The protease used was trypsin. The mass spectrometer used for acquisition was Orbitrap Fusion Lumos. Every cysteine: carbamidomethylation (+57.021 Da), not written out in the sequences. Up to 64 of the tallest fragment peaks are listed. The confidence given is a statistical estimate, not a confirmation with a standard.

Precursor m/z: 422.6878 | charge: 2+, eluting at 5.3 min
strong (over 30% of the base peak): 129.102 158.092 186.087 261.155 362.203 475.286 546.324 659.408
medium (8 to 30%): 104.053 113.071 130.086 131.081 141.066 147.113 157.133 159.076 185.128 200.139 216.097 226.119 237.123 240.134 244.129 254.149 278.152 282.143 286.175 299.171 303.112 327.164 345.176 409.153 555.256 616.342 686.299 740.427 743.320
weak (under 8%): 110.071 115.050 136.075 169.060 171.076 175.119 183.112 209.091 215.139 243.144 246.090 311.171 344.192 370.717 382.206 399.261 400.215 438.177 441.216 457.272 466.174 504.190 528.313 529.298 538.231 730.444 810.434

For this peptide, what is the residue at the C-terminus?
Lysine, K.

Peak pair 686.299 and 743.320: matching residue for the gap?
They sit 57.021 apart, and that matches glycine (G) (residue mass 57.021).

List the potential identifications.
1) TGMNYMK: 0.99

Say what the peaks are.
104.053 -> immonium M, 129.102 -> y(1)-H2O+, 130.086 -> y(1)-NH3+, 131.081 -> a(2)+, 136.075 -> immonium Y, 141.066 -> b(2)-H2O+, 147.113 -> y(1)+, 159.076 -> b(2)+, 278.152 -> y(2)+, 441.216 -> y(3)+, 538.231 -> y(4)-NH3+, 555.256 -> y(4)+, 686.299 -> y(5)+, 743.320 -> y(6)+